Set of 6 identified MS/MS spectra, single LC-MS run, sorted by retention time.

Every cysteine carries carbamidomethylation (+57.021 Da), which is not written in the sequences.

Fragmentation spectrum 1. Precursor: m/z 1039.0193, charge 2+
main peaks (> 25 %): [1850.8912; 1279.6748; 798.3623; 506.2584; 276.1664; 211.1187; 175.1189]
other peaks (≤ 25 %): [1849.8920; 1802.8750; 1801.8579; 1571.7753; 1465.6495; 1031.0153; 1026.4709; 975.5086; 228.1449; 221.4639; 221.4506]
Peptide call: ARGITINTSHVEYETETR (0.90)
Interpreted peaks: y1 175.1189; b2-NH3 211.1187; b2 228.1449; y2 276.1664; y4 506.2584; y6 798.3623; y8 1026.4709; b12 1279.6748; y12 1465.6495; b14 1571.7753; b16 1801.8579; b16 M+1 1802.8750; y16 1849.8920

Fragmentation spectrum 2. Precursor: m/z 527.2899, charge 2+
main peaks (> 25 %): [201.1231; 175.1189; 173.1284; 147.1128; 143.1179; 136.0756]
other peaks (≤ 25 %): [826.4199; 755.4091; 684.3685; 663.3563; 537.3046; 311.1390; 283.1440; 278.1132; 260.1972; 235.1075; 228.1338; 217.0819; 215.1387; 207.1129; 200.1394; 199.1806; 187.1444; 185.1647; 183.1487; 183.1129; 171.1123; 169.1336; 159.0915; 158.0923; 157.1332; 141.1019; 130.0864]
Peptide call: GLQAFYNLK (0.99)
Interpreted peaks: y1-NH3 130.0864; imm. Y 136.0756; a2 143.1179; y1 147.1128; b2 171.1123; NL-CO internal 200.1394; NL internal 228.1338; y2 260.1972; YN internal 278.1132; FY-CO internal 283.1440; FY internal 311.1390; y4 537.3046; y5 684.3685; y6 755.4091

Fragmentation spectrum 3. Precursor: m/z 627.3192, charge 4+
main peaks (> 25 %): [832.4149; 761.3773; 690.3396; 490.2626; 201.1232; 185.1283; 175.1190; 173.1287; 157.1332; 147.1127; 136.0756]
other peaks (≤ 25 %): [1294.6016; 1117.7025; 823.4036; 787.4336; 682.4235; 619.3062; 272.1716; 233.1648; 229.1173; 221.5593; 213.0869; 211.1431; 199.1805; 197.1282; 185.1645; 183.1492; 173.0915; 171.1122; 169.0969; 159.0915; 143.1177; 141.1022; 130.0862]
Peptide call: YEIHHGIDITDPAIVAAAELSDR (0.90)
Interpreted peaks: imm. Y 136.0756; PA-CO internal 141.1022; GI-CO internal 143.1177; AI-CO internal 157.1332; PA internal 169.0969; GI internal 171.1122; LS-CO internal 173.1287; y1 175.1190; AI internal 185.1283; LS internal 201.1232; DP internal 213.0869; ID internal 229.1173; y4 490.2626; y5 619.3062; y6 690.3396; y7 761.3773; y8 832.4149; b11 1294.6016

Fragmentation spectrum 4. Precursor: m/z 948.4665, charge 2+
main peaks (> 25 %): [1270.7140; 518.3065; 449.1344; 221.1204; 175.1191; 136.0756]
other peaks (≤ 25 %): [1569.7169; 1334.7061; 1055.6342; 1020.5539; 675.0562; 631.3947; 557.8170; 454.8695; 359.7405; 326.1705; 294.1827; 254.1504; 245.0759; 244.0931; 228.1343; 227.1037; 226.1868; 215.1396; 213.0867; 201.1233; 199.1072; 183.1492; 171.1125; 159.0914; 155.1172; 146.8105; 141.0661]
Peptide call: DEM[+15.9949]GLTNVEIM[+15.9949]IPFVR (0.90)
Interpreted peaks: y1 175.1191; b2 245.0759; b4 449.1344; y4 518.3065; y5 631.3947; y8 1020.5539; y11-CH4SO 1270.7140; y11 1334.7061

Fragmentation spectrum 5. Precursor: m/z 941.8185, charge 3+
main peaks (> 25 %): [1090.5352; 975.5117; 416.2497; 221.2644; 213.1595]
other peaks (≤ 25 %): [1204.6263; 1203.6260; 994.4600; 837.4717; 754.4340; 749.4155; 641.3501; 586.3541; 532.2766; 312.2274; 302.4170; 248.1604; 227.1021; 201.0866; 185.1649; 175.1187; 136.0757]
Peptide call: VLVAEELTPYASSM[+15.9949]LLDPEYGLPATK (0.90)
Interpreted peaks: imm. Y 136.0757; a2 185.1649; AE internal 201.0866; b2 213.1595; PE internal 227.1021; y2 248.1604; b3 312.2274; y4 416.2497; y6 586.3541; b6 641.3501; y7 749.4155; b7 754.4340; b8-H2O 837.4717; y9 975.5117; y10 1090.5352; y11 1203.6260; y11 M+1 1204.6263

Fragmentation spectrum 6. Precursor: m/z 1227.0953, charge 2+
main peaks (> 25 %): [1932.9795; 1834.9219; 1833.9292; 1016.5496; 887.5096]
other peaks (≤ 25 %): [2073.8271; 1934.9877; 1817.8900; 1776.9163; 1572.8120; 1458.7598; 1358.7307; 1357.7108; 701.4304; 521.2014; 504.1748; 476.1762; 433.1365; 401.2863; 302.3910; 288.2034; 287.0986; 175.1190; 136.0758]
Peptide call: DNGYAVGGFNTNNLEWTQAILR (0.99)
Interpreted peaks: imm. Y 136.0758; y1 175.1190; b3 287.0986; y2 288.2034; y3 401.2863; b4-NH3 433.1365; b5-NH3 504.1748; b5 521.2014; y6 701.4304; y7 887.5096; y8 1016.5496; y11 1357.7108; y12 1458.7598; y13 1572.8120; y15 1776.9163; y16 1833.9292; y16 M+1 1834.9219; y17 1932.9795

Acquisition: The digestion used trypsin. MS used: Q Exactive.